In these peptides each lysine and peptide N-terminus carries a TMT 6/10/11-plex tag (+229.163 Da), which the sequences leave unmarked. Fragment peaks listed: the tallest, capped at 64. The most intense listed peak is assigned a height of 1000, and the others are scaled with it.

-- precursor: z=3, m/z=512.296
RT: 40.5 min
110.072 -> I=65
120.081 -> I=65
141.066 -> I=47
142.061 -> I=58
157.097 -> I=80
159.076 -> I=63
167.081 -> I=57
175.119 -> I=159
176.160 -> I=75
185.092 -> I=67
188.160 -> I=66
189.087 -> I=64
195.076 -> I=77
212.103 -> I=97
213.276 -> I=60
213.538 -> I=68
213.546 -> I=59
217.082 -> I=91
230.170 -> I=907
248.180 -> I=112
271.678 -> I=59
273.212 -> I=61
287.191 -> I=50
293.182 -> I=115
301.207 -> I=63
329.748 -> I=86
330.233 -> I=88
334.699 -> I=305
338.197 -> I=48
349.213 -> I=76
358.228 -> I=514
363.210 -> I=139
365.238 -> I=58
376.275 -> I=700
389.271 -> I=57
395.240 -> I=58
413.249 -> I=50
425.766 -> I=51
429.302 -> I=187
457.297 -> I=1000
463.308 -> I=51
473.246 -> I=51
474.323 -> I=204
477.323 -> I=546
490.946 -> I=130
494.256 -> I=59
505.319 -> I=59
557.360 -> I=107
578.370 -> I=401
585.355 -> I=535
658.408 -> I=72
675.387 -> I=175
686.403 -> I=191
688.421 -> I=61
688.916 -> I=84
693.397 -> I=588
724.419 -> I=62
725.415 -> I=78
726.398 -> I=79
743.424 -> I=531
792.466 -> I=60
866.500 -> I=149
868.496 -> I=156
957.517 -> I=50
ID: GAVQTGVDTTK (0.99)
Monoisotopic mass: 1533.8768 Da; Cleavages seen: 10 of 10; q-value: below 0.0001; From protein: Perilipin-4 (PLIN4, A0A3Q2LFC7); Taxon: Equus caballus; Order taken from the database: none
Annotated peaks: 457.297 (b3); 230.170 (whole tag); 376.275 (y1); 693.397 (y4); 477.323 (y2); 585.355 (b4); 743.424 (b6); 358.228 (b2); 578.370 (y3); 686.403 (b5); 429.302 (a3); 675.387 (y4-H2O); 557.360 (a4); 217.082 (internal-DT); 330.233 (a2); 157.097 (internal-GV); 726.398 (b6-NH3); 725.415 (b6-H2O); 658.408 (a5); 189.087 (internal-DT-CO); 159.076 (internal-TG); 792.466 (y5); 957.517 (b8); 287.191 (b1); 338.197 (y4-H2O^2+); 141.066 (internal-TG-H2O)

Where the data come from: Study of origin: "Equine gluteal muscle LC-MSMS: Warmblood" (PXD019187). Taxon: Equus caballus. The study asks which molecular changes drive myofibrillar myopathy (MFM) in Warmblood horses. Gluteus medius biopsies from 5 MFM and 4 control Warmblood horses were profiled by TMT10 quantitative proteomics alongside a separate mRNA-seq dataset. Snap-frozen gluteal muscle in RIPA buffer; FASP trypsin digest; C18 desalting; TMT10 labelling, pooled; OFFGEL fractionation into 12 fractions; EASY-nLC 1200 C18 nano-LC; Q Exactive HF-X, top 20 HCD. The sample: strain: Warmblood; material: gluteus medius muscle; mixed groups: myofibrillar myopathy and control horses in one TMT10 set; extract: RIPA buffer protein extract, tryptic peptides. Digestion of the proteins employed trypsin.